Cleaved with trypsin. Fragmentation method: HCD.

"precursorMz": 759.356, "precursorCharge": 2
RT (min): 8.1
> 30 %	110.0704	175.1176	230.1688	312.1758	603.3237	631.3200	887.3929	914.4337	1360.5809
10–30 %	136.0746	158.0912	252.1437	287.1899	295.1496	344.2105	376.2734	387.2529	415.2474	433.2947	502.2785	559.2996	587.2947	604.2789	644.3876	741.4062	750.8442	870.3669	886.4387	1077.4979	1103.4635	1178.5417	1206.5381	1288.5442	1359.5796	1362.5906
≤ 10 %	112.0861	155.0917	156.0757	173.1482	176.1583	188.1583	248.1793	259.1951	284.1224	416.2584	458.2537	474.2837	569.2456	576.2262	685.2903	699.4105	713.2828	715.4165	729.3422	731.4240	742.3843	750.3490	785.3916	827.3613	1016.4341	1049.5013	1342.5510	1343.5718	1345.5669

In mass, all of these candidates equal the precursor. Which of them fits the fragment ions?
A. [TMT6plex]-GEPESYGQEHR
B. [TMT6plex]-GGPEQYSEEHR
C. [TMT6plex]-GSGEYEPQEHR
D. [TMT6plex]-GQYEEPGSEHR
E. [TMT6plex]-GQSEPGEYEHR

Final answer: E, [TMT6plex]-GQSEPGEYEHR. Count of matched b and y ions: 5 for A, 6 for B, 5 for C, 7 for D and 14 for E.

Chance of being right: 99%
Interpreted peaks:
175.1176 y1+
312.1758 y2+
604.2789 y4+
887.3929 y7+
1016.4341 y8+
1103.4635 y9+
287.1899 b1+
415.2474 b2+
502.2785 b3+
631.3200 b4+
785.3916 b6+
914.4337 b7+
1077.4979 b8+
1206.5381 b9+
158.0912 y1-NH3+
295.1496 y2-NH3+
870.3669 y7-NH3+
259.1951 a1+
387.2529 a2+
474.2837 a3+
603.3237 a4+
886.4387 a7+
1049.5013 a8+
1178.5417 a9+
750.3490 prec-H2O++
750.8442 prec-NH3++
284.1224 int EPG
576.2262 int PGEYE
713.2828 int PGEYEH
110.0704 imm H
112.0861 imm R-NH3
136.0746 imm Y
230.1688 whole tag